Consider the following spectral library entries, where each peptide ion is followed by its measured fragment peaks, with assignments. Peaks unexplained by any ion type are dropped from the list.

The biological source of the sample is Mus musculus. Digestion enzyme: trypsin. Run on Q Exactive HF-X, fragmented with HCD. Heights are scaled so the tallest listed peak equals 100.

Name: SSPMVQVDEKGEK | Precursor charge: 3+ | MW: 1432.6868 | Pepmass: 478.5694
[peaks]
102.055,"17" = E immonium | 129.102,"100" = y1-H2O | 130.086,"36" = y1-NH3 | 147.076,"47" = a2 | 147.113,"43" = y1 | 175.071,"22" = b2 | 286.655,"15" = y5-H2O^2+ | 420.546,"44" = y11^3+ |
458.227,"11" = y8-NH3^2+ | 581.790,"12" = y10^2+ | 630.318,"24" = y11^2+ | 705.338,"18" = y6 | 804.410,"22" = y7 | 932.463,"16" = y8 | 1031.529,"17" = y9
How sure: 99%